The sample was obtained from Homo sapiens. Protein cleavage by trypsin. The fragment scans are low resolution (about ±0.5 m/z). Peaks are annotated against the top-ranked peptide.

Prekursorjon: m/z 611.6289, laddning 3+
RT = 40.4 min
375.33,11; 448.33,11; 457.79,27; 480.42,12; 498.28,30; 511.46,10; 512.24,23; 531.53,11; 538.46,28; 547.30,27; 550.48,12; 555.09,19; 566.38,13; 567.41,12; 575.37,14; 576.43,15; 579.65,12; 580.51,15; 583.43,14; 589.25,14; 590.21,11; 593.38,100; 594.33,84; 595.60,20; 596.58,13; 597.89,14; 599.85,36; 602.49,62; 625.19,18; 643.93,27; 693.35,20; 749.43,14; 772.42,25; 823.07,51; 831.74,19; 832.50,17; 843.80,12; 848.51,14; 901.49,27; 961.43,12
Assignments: 512.24: y4, 625.19: y5 +I, 772.42: y6 +F, 901.49: y7 +E, 643.93: y12^2, 693.35: y13^2 +V, 448.33: b4, 547.30: b5 +V, 531.53: b11^2, 823.07: y15-H2O^2, 457.79: b10-H2O^2
Likeliest peptide: AVNYVGAGTVEFIM[Dioxidation]DSK
Posterior probability: 0.85
Elemental formula: C80H125N19O28S | Theoretical neutral mass: 1831.8662 Da | Cleavages seen: 6 of 16 | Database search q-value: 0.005 | Protein match: Methylcrotonoyl-CoA carboxylase subunit alpha, mitochondrial (MCCC1, Q96RQ3) | Protein's organism: Homo sapiens | Measured neutral mass: 1831.865 Da